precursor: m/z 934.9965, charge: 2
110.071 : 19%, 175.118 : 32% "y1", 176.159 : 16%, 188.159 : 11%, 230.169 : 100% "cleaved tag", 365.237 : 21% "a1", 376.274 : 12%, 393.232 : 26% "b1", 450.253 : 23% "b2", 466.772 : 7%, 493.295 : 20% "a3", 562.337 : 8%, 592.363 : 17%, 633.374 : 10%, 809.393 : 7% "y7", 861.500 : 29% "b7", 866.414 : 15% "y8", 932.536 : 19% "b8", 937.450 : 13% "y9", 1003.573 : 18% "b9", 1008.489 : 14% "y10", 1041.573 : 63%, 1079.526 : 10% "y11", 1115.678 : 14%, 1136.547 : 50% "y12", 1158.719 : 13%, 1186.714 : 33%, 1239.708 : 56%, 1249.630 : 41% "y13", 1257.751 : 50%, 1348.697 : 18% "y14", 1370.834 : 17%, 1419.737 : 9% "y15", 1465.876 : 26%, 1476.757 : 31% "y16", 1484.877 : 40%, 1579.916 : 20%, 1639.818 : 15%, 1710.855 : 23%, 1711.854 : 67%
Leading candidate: (+229.16)-YGAVLGAAAGPAMTYAR
Match probability: 99%
Alternatives: none in contention
Modified residues: a TMT 6/10/11-plex tag on the N-terminus
Chemical formula: C81[13C]4H134N21[15N]O23S
Calculated monoisotopic mass: 1867.9817 Da
Precursor error: -1.8 ppm
Protein: Uncharacterized protein (NEMVEDRAFT_v1g180953, A7RQZ2)
Residues: 75-91
Taxon: Nematostella vectensis
Neutral mass: 1867.978 Da
Residues the ladder does not order: P11-A16

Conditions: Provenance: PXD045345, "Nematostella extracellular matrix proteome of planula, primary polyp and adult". The sample originates from Nematostella vectensis. The sample: material: decellularized mesoglea (extracellular matrix). Proteins were cut into peptides with trypsin. Run on Q Exactive.